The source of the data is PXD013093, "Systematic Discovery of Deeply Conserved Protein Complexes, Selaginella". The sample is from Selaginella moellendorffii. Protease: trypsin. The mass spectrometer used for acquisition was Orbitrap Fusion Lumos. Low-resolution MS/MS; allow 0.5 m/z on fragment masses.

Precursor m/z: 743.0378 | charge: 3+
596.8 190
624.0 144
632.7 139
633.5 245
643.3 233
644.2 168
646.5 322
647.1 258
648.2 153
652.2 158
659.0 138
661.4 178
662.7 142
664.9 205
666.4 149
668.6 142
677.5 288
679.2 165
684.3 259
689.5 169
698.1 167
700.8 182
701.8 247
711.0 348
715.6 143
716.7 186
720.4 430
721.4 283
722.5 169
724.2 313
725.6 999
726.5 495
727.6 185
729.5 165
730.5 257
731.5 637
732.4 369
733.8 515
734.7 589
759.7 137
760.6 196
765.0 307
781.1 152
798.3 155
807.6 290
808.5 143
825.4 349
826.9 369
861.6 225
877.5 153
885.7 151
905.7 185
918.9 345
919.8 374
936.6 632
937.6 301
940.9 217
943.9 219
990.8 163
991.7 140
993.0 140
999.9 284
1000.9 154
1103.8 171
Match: DKIDYLLAM(ox)LVESSNQSER
Conf.: 0.90
PTMs: oxidation on M9 | Calculated mass: 2226.0838 Da | Error: +3.5 ppm | Cleavages seen: 5 of 18 | Protein: DEAD-box RNA helicase (SELMODRAFT_168957, D8QQR1) | Residues: 359-377
Peaks accounted for: y5 (633.5), y6 (720.4), y7 (807.6), y8 (936.6), y12++ (684.3), b7 (861.6), b11++ (646.5), b12++ (711.0), b14++ (798.3), b6-H2O (730.5), y7 isotope (808.5), y8 isotope (937.6)